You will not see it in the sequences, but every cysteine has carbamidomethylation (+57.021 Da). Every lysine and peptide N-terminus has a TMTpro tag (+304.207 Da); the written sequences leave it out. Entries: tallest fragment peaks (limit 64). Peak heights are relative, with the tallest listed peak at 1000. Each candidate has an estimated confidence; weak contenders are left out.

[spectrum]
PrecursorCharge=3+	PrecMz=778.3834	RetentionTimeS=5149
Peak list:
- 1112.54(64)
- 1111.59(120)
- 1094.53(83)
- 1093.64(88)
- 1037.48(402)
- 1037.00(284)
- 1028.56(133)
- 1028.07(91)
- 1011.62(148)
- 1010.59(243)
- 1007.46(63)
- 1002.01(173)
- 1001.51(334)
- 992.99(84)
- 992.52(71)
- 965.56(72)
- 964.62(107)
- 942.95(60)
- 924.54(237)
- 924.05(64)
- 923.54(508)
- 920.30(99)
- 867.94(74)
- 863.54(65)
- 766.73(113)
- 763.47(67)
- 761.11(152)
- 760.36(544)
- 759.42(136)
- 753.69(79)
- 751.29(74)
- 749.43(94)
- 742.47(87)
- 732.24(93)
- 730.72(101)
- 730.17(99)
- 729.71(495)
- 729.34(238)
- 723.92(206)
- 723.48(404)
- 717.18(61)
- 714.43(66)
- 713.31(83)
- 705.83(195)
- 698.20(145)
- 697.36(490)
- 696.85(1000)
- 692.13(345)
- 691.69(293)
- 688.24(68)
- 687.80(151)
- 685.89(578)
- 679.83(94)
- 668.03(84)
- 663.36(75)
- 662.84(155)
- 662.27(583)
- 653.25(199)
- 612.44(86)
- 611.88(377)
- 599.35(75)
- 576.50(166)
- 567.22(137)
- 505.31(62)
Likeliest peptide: EAAGGN[+0.9840]DSSGATSPINPAVALE (80%) / something unlisted (20%)
Peak annotations: 505.31 = b2, 576.50 = b3 or b10++, 599.35 = y6, 611.88 = b11++, 662.27 = b12++, 696.85 = b13-H2O++, 705.83 = b13++, 713.31 = y7, 867.94 = b16++, 920.30 = b7, 923.54 = y9, 942.95 = b18-H2O++, 1001.51 = b19++, 1007.46 = b8, 1010.59 = y10, 1011.62 = y10 13C, 1037.48 = b20++, 1093.64 = b21++ or y11-H2O, 1111.59 = y11, 1112.54 = y11 13C

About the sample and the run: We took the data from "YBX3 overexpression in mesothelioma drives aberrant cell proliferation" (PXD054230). Taxonomy: Homo sapiens. Sample details: material: cultured cells; extract: OOPS interface (RNA-bound proteins); mixed conditions: mesothelioma patient-derived cell lines 7T, 8T, 13T and healthy primary control cells. The digest was prepared with trypsin. For these measurements the instrument was Orbitrap Fusion Lumos and fragmentation was done by CID. Fragment tolerance: 0.5 m/z.